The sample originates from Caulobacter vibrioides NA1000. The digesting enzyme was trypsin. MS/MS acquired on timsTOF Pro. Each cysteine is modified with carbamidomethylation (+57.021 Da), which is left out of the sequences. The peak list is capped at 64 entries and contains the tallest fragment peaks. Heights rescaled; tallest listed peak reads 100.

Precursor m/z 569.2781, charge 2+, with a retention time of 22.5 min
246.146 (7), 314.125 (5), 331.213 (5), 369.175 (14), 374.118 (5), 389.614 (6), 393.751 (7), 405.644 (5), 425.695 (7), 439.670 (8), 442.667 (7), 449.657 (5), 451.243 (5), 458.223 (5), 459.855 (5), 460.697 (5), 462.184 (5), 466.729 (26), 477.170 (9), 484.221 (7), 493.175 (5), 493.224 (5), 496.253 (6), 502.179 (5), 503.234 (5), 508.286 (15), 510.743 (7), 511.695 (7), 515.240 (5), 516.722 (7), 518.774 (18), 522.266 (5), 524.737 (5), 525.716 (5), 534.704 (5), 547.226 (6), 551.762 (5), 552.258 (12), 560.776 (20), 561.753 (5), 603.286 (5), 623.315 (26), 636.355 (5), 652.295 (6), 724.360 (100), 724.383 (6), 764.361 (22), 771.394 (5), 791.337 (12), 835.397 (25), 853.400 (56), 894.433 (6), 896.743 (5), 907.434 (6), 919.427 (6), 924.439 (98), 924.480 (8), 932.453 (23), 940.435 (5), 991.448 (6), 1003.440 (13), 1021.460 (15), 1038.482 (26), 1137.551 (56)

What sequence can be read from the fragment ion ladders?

The precursor sits at m/z 569.2781 with charge 2+, so the neutral mass is 1136.542 Da.

Reading the y ions from the C-terminus, with water plus a proton (19.018) as the start:
y(n) 508.286: +489.268 = an open gap
y(n) 623.315: +115.029 = D
y(n) 724.360: +101.045 = T
y(n) 853.400: +129.040 = E
y(n) 924.439: +71.039 = A
y(n) 1038.482: +114.043 = N
Last y ion to MH+: 99.07 = V

Result: VNAETD[gap 489.268], incomplete where a mass is shown.

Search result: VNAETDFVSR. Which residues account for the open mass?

- FVSR: calculated 489.270, observed 489.268
Peptide mass: 1136.546 Da (calculated).

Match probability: 99%
Peak labels:
mz,ion
508.286,y4
510.743,y9-H2O²⁺
515.240,b5
623.315,y5
724.360,y6
835.397,y7-H2O
853.400,y7
924.439,y8
1021.460,y9-NH3
1038.482,y9
1137.551,precursor